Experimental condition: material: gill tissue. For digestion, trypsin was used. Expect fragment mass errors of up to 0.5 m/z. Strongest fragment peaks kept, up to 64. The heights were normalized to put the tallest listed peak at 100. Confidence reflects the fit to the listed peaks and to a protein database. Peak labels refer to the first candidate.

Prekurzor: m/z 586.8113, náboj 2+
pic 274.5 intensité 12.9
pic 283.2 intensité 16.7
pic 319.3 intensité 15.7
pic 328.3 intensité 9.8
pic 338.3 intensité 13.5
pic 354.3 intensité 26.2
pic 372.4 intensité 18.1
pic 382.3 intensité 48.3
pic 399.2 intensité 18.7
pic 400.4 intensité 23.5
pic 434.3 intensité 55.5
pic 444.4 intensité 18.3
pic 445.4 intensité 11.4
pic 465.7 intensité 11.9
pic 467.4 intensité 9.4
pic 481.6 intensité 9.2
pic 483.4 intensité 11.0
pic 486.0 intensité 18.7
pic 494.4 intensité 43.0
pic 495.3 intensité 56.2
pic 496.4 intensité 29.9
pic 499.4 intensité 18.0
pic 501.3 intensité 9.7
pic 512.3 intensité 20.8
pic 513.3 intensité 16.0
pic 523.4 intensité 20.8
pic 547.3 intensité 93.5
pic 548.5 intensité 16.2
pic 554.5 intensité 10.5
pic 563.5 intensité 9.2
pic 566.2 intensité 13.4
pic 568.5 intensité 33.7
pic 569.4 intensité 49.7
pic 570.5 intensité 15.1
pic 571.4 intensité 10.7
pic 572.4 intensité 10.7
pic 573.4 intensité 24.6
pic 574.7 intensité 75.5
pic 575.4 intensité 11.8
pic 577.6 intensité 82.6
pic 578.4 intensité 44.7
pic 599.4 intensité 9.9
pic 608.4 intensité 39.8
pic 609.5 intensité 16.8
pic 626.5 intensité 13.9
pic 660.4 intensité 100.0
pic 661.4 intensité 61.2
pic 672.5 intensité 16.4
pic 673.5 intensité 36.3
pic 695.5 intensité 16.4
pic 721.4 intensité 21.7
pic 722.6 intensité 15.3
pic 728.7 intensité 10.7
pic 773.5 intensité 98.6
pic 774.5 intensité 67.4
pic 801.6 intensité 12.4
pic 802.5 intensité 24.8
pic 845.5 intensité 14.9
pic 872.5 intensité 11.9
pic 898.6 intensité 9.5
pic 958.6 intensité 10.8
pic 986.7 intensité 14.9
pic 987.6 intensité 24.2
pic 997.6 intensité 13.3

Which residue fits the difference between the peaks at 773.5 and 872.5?
The peaks are 99.0 apart, matching valine (V) with residue mass 99.1.

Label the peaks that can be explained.
274.5 → y5^2+
283.2 → b3-H2O
319.3 → y3
382.3 → b4-H2O
400.4 → b4
434.3 → y4
495.3 → b5-H2O
547.3 → y5
548.5 → y5 isotope
577.6 → p-H2O^2+
608.4 → b6-H2O
609.5 → b6-H2O isotope
626.5 → b6
660.4 → y6
721.4 → b7-H2O
773.5 → y7
872.5 → y8
986.7 → y9

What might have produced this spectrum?
EGNVLLLDDGK (firm)

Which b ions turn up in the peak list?
b4 and b6.

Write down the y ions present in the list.
y3, y4, y5, y6, y7, y8 and y9.